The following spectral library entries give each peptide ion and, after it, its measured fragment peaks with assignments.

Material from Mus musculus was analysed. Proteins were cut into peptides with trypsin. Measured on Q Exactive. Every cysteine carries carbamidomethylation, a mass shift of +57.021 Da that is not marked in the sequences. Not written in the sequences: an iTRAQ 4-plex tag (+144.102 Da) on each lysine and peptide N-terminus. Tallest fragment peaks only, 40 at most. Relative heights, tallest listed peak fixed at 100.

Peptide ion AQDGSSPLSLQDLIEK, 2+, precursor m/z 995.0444
145.1090	37	whole tag
175.1190	28	?
178.2110	11	?
183.1490	13	?
188.1510	23	a1
216.1460	44	b1
244.0920	13	int QD
280.1660	13	int SPL-H2O
287.1840	16	?
288.2030	10	?
291.2150	100	y1
298.1760	23	int SPL
304.1610	27	?
344.2050	22	b2
357.1770	17	int LQD
386.2510	13	?
402.2480	32	y2-H2O
420.2580	71	y2
459.2320	97	b3
516.2530	41	b4
533.3420	45	y3
557.2910	12	?
575.2920	20	a5
585.2750	31	b5-H2O
603.2870	32	b5
646.4260	46	y4
654.2950	12	?
654.3480	19	int PLSLQD
672.3070	41	b6-H2O
690.3160	33	b6
761.4530	33	y5
872.4870	11	y6-NH3
889.5130	14	y6
900.4590	17	b8
942.9800	17	?
957.9860	14	?
987.4840	12	b9
1002.5970	13	y7
1089.6230	17	y8
1299.7590	19	y10
Est. probability: 99%

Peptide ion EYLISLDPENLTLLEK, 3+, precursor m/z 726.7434
110.0710	17	?
120.0810	38	?
136.0760	44	imm Y
145.1090	24	whole tag
159.0920	17	?
169.1340	9	?
173.1290	10	int IS-CO
175.1190	19	?
197.1280	11	?
199.1080	19	int PE-CO
201.1240	10	int IS
211.1440	9	?
227.1030	32	int PE
258.1930	10	?
274.1520	13	b1
291.2150	86	y1
311.1720	9	?
341.1450	34	int PEN
379.7540	13	?
388.2680	17	?
402.2470	23	y2-H2O
420.2580	51	y2
437.2150	36	b2
443.2730	18	?
448.2330	14	?
454.2290	11	int PENL
471.2100	10	?
522.3050	22	a3
533.3420	57	y3
550.3000	100	b3
646.4260	36	y4
663.3840	45	b4
732.4060	32	b5-H2O
747.4740	45	y5
750.4170	20	b5
845.4910	14	b6-H2O
860.5560	11	y6
877.4560	10	?
978.5270	53	b7
1194.6360	9	?
Est. probability: 99%